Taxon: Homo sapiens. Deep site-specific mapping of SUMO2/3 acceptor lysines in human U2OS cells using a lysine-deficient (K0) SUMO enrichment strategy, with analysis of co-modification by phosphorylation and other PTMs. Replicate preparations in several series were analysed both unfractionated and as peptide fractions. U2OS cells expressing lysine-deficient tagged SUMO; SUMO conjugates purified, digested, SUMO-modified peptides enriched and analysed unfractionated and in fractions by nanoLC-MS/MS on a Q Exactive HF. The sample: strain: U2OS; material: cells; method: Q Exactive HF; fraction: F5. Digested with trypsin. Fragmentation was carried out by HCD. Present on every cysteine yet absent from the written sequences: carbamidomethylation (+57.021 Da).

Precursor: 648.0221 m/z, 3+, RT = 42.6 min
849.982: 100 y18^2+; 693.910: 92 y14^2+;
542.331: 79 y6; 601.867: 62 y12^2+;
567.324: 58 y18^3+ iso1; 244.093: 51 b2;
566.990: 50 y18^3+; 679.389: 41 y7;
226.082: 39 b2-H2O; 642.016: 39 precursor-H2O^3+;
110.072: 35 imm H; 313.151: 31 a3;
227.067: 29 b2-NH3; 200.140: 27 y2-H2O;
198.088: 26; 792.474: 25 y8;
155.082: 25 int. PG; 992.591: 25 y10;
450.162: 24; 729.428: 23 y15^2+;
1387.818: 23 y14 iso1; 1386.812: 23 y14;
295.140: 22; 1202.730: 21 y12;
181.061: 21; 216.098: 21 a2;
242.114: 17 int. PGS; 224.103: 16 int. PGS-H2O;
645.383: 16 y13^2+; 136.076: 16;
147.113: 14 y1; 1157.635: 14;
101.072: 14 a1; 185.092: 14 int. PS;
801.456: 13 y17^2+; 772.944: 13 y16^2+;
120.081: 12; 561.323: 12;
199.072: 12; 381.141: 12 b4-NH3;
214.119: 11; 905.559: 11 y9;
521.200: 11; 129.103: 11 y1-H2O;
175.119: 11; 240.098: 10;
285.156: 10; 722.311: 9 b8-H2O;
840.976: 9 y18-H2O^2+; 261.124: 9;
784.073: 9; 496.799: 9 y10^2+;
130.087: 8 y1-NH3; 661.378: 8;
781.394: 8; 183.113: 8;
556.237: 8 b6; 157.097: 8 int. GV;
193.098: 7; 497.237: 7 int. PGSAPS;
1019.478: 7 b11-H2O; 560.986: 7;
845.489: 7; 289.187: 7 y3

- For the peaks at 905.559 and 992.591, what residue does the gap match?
  The step is 87.032; serine (S) has residue mass 87.032 and matches it.

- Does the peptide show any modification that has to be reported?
  No modification to report.

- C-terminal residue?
  K, lysine.

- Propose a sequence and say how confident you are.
  QDPGSAPSPLSLLHPGVAAK
P(correct): 99%